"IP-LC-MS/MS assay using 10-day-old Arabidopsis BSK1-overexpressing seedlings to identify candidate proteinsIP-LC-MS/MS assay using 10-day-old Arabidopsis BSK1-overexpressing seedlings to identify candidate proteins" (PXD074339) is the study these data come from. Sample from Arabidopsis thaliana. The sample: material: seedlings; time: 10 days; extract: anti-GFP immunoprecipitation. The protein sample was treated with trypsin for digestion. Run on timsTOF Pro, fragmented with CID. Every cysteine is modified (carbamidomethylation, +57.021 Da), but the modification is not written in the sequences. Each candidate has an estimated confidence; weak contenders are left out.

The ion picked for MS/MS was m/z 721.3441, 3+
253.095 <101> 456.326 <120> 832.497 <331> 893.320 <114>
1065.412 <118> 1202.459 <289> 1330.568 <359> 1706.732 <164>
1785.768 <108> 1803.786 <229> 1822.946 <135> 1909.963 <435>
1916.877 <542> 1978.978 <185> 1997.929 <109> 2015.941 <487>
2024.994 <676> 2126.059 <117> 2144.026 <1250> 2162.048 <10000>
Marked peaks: 456.326 (y4), 832.497 (y8), 1822.946 (y16), 1909.963 (y17), 2024.994 (y18), 253.095 (b2), 893.320 (b7), 1065.412 (b9), 1202.459 (b10), 1330.568 (b11), 1706.732 (b15), 1803.786 (b16), 1916.877 (b17), 2015.941 (b18), 1785.768 (b16-H2O), 1997.929 (b18-H2O), 2162.048 (prec)
Hits:
  HN(+0.98)SYTCEATHKTSTSPIVK [firm, 98%]
Mods: deamidation on N2
Elemental formula: C91H144N26O33S
Error: -0.2 ppm
Matched intensity: 90%